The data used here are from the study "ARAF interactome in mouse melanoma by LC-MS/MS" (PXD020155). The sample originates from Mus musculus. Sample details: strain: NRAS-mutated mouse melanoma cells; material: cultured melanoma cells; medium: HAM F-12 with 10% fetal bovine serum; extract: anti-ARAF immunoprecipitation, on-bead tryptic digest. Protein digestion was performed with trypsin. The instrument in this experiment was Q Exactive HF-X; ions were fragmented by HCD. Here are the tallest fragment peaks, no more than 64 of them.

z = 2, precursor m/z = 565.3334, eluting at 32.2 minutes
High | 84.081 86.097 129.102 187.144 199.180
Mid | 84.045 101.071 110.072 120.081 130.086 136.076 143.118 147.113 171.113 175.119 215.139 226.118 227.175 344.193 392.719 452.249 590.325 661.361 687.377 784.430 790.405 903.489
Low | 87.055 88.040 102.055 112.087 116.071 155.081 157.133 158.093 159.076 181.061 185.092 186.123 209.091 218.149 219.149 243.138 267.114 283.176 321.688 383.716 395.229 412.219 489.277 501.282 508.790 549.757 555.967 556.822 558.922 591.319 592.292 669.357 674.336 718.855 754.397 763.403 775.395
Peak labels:
m/z 147.113: y1 +K
m/z 489.277: y4 +RGE
m/z 590.325: y5 +T
m/z 661.361: y6 +A
m/z 790.405: y7 +E
m/z 903.489: y8 +L
m/z 452.249: y8++
m/z 508.790: y9++ +L
m/z 227.175: b2 +LL
m/z 129.102: y1-H2O
m/z 130.086: y1-NH3
m/z 199.180: a2
m/z 556.822: precursor-NH3++
m/z 84.045: imm. E-H2O
m/z 84.081: imm. K-NH3
m/z 86.097: imm. L/I
m/z 102.055: imm. E
m/z 112.087: imm. R-NH3
Likeliest peptide: LLLEATRGEK [high, 99%]
PTMs: none
Precursor error: +1.7 ppm
Backbone bonds with an ion: 7 of 9
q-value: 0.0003
Organism: Mus musculus
Neutral mass: 1128.652 Da
Stretches of unproven order: R7-E9